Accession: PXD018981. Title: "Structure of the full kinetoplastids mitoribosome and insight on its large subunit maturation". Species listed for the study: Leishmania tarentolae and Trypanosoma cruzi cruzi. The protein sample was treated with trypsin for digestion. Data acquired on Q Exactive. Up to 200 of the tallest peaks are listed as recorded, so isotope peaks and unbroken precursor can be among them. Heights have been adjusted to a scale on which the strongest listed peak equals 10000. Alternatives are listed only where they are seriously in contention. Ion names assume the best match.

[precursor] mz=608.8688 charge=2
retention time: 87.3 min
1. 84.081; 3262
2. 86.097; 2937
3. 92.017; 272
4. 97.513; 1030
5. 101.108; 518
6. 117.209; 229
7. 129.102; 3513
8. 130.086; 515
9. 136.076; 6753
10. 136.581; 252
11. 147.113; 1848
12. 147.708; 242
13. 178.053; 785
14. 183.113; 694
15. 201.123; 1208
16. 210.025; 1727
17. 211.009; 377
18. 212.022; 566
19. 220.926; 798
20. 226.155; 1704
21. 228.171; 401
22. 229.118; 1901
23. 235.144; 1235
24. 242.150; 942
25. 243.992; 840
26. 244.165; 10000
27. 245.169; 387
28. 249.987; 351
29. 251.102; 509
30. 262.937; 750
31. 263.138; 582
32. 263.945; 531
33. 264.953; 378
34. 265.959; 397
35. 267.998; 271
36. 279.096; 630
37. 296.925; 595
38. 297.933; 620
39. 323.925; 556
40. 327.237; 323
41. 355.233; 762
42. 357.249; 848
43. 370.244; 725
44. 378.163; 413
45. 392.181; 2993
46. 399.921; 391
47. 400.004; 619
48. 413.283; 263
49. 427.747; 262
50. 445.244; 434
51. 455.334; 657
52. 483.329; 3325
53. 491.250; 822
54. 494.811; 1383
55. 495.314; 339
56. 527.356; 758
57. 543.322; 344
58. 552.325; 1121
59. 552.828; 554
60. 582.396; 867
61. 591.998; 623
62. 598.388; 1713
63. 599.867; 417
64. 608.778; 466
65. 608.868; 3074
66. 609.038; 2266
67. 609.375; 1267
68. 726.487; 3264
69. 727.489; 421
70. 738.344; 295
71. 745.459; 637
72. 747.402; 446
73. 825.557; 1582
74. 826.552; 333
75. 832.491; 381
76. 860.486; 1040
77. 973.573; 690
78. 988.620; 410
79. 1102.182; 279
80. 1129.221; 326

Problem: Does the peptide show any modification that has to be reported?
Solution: No reportable modification.

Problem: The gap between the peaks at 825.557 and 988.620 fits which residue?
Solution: The observed gap, 163.063, agrees with the residue mass of tyrosine (Y), 163.063.

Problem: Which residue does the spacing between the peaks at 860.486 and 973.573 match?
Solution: The separation is 113.087, consistent with leucine or isoleucine (L/I) at residue mass 113.084.

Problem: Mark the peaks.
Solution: y1 +K (147.113), y2 +P (244.165), y3 +L (357.249), y5 +GL (527.356), y6 +A (598.388), y7 +K (726.487), y8 +V (825.557), y8²⁺ (413.283), y9 +Y (988.620), y9²⁺ (494.811), y10²⁺ +D (552.325), b2 +LD (229.118), b3 +Y (392.181), b4 +V (491.250), b7 +KAG (747.402), b8 +L (860.486), b9 +L (973.573), y1-H2O (129.102), y1-NH3 (130.086), y2-H2O (226.155), y7-NH3²⁺ (355.233), y10-H2O²⁺ (543.322), a2 (201.123), a8 (832.491), prec-H2O²⁺ (599.867), prec²⁺ (608.868), internal VK (228.171), internal YV-CO (235.144), internal AGL (242.150), internal DY-CO (251.102), internal YV (263.138), internal DY (279.096), internal KAGL (370.244), internal DYV (378.163), immonium K-NH3 (84.081), immonium L/I (86.097), immonium K (101.108), immonium Y (136.076), y2 isotope (245.169), y9²⁺ isotope (495.314), y10²⁺ isotope (552.828), prec²⁺ isotope (609.375), y7 isotope (727.489), y8 isotope (826.552)

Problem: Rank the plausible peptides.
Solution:
1. LDYVKAGLLPK	99%

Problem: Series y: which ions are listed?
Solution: y1, y2, y3, y5, y6, y7, y8, y9 and y10.

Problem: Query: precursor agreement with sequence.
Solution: We calculate m/z 608.8686, so the error is +0.3 ppm.

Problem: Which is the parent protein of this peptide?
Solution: Uncharacterized protein (LtaPh_3008400, A0A640KT07, Leishmania tarentolae), residues 163 to 173 (other genes whose proteins hold it: 3).

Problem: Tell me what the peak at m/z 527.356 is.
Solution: The ion observed at m/z 527.356 is y5. It represents the last 5 residues (GLLPK), charge 1+.